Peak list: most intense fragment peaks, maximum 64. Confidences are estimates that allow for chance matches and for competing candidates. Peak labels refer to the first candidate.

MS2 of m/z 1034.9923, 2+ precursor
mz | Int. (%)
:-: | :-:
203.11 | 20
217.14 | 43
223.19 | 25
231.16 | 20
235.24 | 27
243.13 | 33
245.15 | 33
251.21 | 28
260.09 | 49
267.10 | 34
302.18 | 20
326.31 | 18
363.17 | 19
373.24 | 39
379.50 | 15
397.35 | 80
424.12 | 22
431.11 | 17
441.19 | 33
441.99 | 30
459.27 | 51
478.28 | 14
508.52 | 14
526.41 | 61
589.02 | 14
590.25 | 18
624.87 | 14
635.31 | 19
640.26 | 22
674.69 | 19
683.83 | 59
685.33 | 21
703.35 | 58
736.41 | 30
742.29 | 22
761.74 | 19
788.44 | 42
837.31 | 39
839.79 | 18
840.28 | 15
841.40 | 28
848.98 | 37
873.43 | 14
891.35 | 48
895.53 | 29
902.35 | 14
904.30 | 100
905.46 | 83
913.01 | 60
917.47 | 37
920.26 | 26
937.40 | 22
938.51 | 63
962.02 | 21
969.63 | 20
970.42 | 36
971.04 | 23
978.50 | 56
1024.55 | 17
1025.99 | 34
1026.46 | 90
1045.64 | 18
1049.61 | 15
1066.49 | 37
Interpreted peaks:
mz,ion
397.35,y3
526.41,y4
913.01,y15^2
683.83,y11^2
703.35,b6
978.50,y16^2
459.27,a4
260.09,y2
217.14,a2
788.44,y6
373.24,b3
848.98,y14^2
917.47,y7
1025.99,precursor-H2O^2
245.15,b2
937.40,b8
685.33,b6-H2O
962.02,b16^2
635.31,y10^2
1045.64,y8
1024.55,b9
Proposed peptide: IMQNTDPHSQEYVEHLK
Probability correct: 99%
PTMs: none | Chemical formula: C89H137N25O30S | Theoretical neutral mass: 2067.9684 Da | Precursor mass error: +0.8 ppm | Observed mass: 2067.970 Da | Order not fixed by the main ion series: N4-D6, Y12-V13

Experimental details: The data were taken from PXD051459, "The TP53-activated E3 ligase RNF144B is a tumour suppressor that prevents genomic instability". organism=Mus musculus. Conditions of this sample: material: oncogene-expressing (E1A, HRas G12V) mouse embryonic fibroblasts; genotype: Rnf144b knockdown (shRNA); medium: DMEM with 10% FBS. The proteins were cleaved with trypsin. The mass spectrometer used was Orbitrap Eclipse, with HCD as the fragmentation method. The fragment scans are low resolution (about ±0.5 m/z).